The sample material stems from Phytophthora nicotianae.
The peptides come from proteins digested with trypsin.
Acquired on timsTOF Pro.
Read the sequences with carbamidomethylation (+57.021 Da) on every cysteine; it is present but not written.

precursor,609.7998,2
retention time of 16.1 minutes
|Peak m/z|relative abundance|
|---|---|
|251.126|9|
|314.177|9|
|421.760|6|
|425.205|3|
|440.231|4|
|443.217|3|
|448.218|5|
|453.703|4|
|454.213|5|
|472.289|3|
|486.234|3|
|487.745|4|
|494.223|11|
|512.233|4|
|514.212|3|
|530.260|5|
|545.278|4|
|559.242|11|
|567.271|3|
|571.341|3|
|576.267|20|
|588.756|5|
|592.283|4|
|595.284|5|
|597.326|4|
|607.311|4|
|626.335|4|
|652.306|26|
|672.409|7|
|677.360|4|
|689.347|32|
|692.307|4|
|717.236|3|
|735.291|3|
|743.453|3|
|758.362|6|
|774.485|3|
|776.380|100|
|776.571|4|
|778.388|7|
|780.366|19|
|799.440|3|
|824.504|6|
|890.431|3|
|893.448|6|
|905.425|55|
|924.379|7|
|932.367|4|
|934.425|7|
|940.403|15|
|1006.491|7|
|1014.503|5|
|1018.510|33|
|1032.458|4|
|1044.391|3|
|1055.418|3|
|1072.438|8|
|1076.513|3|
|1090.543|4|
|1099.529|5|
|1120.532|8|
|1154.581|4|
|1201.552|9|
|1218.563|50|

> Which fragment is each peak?
- 576.267: y5
- 689.347: y6 +L
- 776.380: y7 +S
- 905.425: y8 +E
- 1018.510: y9 +L
- 545.278: y10++ +A
- 314.177: b3 +EAL
- 443.217: b4 +E
- 559.242: y5-NH3
- 758.362: y7-H2O
- 425.205: b4-H2O
- 512.233: b5-H2O

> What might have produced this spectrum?
#1 EALESLQDDAK (99%)

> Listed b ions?
b3 and b4.

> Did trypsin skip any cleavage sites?
It has none.